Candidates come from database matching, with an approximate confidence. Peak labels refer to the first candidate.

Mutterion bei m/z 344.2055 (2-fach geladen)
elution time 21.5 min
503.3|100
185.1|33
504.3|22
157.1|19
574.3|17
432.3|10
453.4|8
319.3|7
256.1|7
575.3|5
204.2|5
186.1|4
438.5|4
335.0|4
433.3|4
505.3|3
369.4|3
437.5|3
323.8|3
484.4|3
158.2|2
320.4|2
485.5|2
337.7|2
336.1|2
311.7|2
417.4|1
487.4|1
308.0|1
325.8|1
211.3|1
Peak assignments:
y5	503.3
b2	185.1
y5 isotope	504.3
a2	157.1
y6	574.3
y4	432.3
y3	319.3
b3	256.1
y6 isotope	575.3
y2	204.2
y4 isotope	433.3
b4	369.4
b5	484.4
Putative IDs: {"LAALN(+0.98)GK": "90%", "ALAVEGK": "10%"}
Modified residues: deamidation on N5 | Elemental formula: C30H54N8O10 | Calculated monoisotopic mass: 686.3963 Da | Share of listed intensity explained: 83% | Bond coverage: 5 of 6 | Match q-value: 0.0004

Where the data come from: The sample analysed here came from Mus musculus. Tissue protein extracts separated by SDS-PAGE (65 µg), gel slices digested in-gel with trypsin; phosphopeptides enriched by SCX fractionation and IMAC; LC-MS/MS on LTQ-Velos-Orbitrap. Experimental condition: run type: fraction series; material: brain; extract: whole proteome, in-gel tryptic digest; fraction: 3. Digested with trypsin. The fragments were produced by CID. Fragment masses are of low resolution, good to about 0.5 m/z.